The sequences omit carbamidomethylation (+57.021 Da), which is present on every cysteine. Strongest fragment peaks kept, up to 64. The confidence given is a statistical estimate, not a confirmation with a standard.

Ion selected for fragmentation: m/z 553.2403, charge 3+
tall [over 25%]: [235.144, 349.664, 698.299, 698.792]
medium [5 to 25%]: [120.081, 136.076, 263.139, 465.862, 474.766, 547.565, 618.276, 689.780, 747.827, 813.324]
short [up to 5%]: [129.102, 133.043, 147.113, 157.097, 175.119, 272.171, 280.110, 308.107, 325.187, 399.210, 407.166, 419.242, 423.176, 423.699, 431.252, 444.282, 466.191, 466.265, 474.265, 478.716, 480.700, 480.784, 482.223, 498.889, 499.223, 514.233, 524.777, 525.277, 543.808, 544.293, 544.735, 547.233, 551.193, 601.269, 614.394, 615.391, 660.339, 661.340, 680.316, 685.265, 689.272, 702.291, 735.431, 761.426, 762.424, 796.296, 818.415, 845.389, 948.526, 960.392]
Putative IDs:
  YVCFDQFPSDSHR | 99%
PTMs: only the fixed ones
Theoretical neutral mass: 1656.6991 Da
Mass error: -0.0 ppm
Explained intensity: 45%
Backbone bonds with an ion: 10 of 12
Order not fixed by the main ion series: F4-D5, S11-H12
Matched peaks:
* 175.119 = y1+
* 399.210 = y3+
* 514.233 = y4+
* 601.269 = y5+
* 349.664 = y6++
* 845.389 = y7+
* 618.276 = y10++
* 465.862 = y11+++
* 747.827 = y12++
* 498.889 = y12+++
* 263.139 = b2+
* 685.265 = b5+
* 813.324 = b6+
* 960.392 = b7+
* 680.316 = y6-H2O+
* 478.716 = y8-NH3++
* 689.780 = y11-NH3++
* 796.296 = b6-NH3+
* 235.144 = a2+
* 547.233 = prec-H2O+++
* 547.565 = prec-NH3+++
* 280.110 = internal CF-CO
* 308.107 = internal CF
* 551.193 = internal CFDQ
* 120.081 = imm F
* 133.043 = imm C(cam)
* 136.076 = imm Y
* 499.223 = y12+++ 13C

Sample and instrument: Note that fragmentation was by HCD. Source: synthetic peptides.